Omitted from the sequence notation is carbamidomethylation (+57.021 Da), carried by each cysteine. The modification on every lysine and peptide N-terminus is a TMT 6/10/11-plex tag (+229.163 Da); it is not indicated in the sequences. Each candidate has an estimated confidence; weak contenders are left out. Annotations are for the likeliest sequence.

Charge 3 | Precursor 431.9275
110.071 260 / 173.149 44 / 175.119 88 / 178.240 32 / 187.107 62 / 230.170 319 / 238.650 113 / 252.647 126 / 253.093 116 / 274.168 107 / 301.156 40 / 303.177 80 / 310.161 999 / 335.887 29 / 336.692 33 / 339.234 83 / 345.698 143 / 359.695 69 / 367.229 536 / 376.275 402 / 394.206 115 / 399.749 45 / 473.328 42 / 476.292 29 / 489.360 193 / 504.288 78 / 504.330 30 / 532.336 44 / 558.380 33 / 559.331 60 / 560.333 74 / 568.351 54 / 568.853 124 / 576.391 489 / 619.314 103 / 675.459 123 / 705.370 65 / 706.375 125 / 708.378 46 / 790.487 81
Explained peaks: {"110.07": "Imm-H", "187.11": "internal VS", "230.17": "tag ion", "252.65": "b2^2", "253.09": "internal HD", "301.16": "b3-18^2", "310.16": "b3^2", "339.23": "a1", "359.70": "b4^2", "367.23": "b1", "376.28": "y1", "394.21": "b5-18^2", "476.29": "a2", "489.36": "y2", "504.29": "b2", "558.38": "y3-18", "576.39": "y3", "619.31": "b3", "675.46": "y4", "790.49": "y5"}
Proposed peptide: HHDVSIK
Chance of being right: 0.99
Modified residues: only the fixed ones | Share of listed intensity explained: 76% | Bond coverage: 6 of 6 | Protein match: Monocarboxylate transporter 2 (SLC16A7, A0ABI7XBV0) | Location: 461-467 | Neutral mass: 1292.761 Da | Order not fixed by the main ion series: none

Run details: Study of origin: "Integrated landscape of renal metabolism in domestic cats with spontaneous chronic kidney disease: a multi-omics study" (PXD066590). Sample from Felis catus. Experimental condition: material: kidney medulla. Peptides were produced with trypsin as the protease. Which instrument? Orbitrap Fusion Lumos.